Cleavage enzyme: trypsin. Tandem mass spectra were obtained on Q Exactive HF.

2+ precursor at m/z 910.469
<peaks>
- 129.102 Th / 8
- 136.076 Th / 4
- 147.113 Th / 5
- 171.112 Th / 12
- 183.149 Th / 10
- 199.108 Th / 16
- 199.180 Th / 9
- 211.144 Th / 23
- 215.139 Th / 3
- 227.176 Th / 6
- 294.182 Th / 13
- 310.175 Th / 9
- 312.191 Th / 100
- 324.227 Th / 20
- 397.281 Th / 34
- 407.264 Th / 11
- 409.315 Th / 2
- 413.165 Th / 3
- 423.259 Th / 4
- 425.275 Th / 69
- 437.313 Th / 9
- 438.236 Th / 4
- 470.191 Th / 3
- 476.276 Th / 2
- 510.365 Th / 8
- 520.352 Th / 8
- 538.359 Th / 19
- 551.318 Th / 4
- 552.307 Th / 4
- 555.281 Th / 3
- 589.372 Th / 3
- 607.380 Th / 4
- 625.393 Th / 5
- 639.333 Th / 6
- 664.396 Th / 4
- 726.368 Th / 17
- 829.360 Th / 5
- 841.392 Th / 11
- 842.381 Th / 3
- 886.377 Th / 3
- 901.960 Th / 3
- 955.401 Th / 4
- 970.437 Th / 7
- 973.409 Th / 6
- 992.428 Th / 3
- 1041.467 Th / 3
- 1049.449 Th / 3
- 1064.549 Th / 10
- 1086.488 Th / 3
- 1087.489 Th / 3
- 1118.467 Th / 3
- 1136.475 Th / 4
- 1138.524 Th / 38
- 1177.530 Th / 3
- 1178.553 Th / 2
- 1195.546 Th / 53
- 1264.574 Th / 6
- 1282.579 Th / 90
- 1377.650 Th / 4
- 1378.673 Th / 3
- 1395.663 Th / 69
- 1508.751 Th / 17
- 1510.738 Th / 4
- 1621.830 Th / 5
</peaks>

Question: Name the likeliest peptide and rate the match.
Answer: TPLIISGPAEDSSELYK
Match probability: 0.99

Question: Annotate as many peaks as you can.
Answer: 147.113 (y1), 310.175 (y2), 423.259 (y3), 552.307 (y4), 639.333 (y5), 726.368 (y6), 841.392 (y7), 970.437 (y8), 1041.467 (y9), 1138.524 (y10), 1195.546 (y11), 1282.579 (y12), 1395.663 (y13), 1508.751 (y14), 1621.830 (y15), 199.108 (b2), 312.191 (b3), 425.275 (b4), 538.359 (b5), 625.393 (b6), 129.102 (y1-H2O), 1177.530 (y11-H2O), 1264.574 (y12-H2O), 1377.650 (y13-H2O), 294.182 (b3-H2O), 407.264 (b4-H2O), 520.352 (b5-H2O), 607.380 (b6-H2O), 664.396 (b7-H2O), 171.112 (a2), 397.281 (a4), 510.365 (a5), 901.960 (prec-NH3^2), 183.149 (int. PL-CO), 199.180 (int. LI-CO), 211.144 (int. PL), 227.176 (int. LI), 324.227 (int. PLI), 413.165 (int. PAED), 437.313 (int. PLII), 136.076 (Imm-Y)

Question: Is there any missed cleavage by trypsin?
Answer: Zero missed sites.

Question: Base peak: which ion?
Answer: Ion: b3. m/z: 312.191. Corresponds to the first 3 residues (TPL), charge 1+.